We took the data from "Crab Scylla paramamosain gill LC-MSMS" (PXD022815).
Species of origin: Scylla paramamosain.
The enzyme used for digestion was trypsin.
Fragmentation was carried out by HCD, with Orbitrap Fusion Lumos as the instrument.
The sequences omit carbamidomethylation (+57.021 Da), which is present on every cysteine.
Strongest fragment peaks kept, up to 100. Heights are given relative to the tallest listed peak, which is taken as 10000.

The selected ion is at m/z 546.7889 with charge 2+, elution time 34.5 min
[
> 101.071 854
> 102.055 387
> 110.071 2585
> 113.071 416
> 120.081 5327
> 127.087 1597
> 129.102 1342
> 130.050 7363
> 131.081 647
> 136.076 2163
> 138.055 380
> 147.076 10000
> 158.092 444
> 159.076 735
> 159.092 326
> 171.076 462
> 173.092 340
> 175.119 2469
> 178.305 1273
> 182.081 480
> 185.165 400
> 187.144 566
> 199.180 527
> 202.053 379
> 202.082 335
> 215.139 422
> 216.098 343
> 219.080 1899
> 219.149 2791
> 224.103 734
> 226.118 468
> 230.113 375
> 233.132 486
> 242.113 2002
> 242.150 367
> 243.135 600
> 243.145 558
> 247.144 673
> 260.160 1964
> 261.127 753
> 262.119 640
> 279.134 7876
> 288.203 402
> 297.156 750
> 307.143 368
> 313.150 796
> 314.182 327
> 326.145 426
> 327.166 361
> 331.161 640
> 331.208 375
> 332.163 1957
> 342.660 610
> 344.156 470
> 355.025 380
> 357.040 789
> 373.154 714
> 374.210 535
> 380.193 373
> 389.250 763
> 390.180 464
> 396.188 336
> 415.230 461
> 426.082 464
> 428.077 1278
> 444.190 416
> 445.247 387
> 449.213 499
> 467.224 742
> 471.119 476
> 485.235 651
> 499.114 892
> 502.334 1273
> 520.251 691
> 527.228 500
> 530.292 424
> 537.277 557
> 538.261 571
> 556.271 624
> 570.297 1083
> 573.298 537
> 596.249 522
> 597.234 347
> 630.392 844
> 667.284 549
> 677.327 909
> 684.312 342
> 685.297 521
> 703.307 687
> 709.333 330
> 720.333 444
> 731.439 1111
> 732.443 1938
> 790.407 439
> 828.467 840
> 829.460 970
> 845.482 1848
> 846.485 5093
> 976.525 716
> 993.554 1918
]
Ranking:
#1 ASTAK(+43.01)AM(+15.99)LLQ (90%)
PTMs: carbamylation on K5 and oxidation on M7
Precursor mass error: -1.1 ppm
Matched intensity: 30%
Bond coverage: 6 of 9
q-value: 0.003
Taxon: Scylla paramamosain
Peak annotations: 147.076 = y1, 260.160 = y2, 159.076 = b2, 331.161 = b4, 573.298 = b6, 720.333 = b7, 130.050 = y1-NH3, 242.150 = y2-H2O, 243.135 = y2-NH3, 242.113 = b3-H2O, 313.150 = b4-H2O, 485.235 = b5-NH3, 556.271 = b6-NH3, 703.307 = b7-NH3, 131.081 = a2, 314.182 = int(AK(+43.01)A), 332.163 = int(AM(+15.99)L), 374.210 = int(M(+15.99)LL), 390.180 = int(K(+43.01)AM(+15.99)), 415.230 = int(TAK(+43.01)A), 445.247 = int(AM(+15.99)LL), 101.071 = imm(Q)